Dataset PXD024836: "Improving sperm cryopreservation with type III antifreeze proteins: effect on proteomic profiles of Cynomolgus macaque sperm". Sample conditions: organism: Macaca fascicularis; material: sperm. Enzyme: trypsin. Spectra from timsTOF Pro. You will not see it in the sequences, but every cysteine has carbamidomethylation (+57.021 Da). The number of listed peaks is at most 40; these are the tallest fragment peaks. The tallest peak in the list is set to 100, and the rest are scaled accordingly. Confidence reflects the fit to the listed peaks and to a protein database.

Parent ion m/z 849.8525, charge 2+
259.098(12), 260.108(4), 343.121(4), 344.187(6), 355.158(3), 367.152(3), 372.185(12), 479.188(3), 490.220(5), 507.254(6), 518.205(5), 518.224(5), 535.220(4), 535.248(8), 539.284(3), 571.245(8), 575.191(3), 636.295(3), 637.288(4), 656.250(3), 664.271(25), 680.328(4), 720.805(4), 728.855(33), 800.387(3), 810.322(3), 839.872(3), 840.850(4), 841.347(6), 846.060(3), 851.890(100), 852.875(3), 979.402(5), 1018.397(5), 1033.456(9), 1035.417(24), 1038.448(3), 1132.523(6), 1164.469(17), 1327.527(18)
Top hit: SGNIYEGQWEDNMR
Confidence: fairly high
Modifications: none
Molecular formula: C71H103N21O26S
Precursor error: -11.7 ppm
Matched intensity: 41%
Bonds covered: 6 of 13
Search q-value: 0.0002
Measured neutral mass: 1697.690 Da
Peaks accounted for:
b3 259.098
b4-NH3 355.158
b4 372.185
a5 507.254
y4-NH3 518.205
y8^2 518.224
y4 535.220
b5 535.248
y5 664.271
y11^2 720.805
parent-H2O^2 840.850
parent-NH3^2 841.347
y8-NH3 1018.397
y8 1035.417
y9 1164.469
y10 1327.527